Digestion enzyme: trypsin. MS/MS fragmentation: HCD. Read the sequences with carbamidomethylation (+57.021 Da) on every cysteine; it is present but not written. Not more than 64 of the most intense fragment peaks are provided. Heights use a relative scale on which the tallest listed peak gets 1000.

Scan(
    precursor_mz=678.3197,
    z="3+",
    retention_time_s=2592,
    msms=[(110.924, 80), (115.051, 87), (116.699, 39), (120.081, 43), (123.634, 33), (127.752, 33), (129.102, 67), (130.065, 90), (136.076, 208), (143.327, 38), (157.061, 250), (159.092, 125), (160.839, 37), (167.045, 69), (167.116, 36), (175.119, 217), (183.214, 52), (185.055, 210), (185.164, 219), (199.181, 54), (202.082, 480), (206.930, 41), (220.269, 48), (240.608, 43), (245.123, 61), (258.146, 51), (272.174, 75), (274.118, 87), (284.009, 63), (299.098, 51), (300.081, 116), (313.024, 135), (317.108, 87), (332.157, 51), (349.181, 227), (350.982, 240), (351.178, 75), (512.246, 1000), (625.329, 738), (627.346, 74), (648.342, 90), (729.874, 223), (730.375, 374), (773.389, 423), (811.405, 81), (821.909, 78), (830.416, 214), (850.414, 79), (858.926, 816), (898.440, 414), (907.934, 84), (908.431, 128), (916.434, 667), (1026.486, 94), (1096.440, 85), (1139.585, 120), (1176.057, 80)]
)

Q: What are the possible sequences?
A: SNDGNSYRLQSWLYSSR (prob. 99%)

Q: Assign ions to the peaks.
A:
m/z 512.246: y4
m/z 858.926: y14++
m/z 625.329: y5
m/z 916.434: y15++
m/z 202.082: b2
m/z 773.389: y12++
m/z 898.440: y7
m/z 730.375: y11++ iso1
m/z 349.181: y3
m/z 729.874: y11++
m/z 175.119: y1
m/z 830.416: y13++
m/z 185.055: b2-NH3
m/z 136.076: imm Y
m/z 908.431: y15-NH3++ iso1
m/z 159.092: imm W
m/z 1139.585: y9
m/z 300.081: b3-NH3
m/z 1026.486: y8
m/z 648.342: y10++
m/z 274.118: int. SW
m/z 317.108: b3
m/z 907.934: y15-NH3++
m/z 811.405: y6
m/z 850.414: y14-NH3++
m/z 821.909: y13-NH3++
m/z 245.123: y2-NH3
m/z 299.098: b3-H2O
m/z 332.157: y3-NH3

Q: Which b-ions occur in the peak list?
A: b2 and b3.

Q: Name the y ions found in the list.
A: y1, y3, y4, y5, y6, y7, y8, y9, y10, y11, y12, y13, y14 and y15.

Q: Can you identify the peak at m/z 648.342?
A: The ion y10++ gives the peak at m/z 648.342; it corresponds to the last 10 residues (RLQSWLYSSR), charge 2+.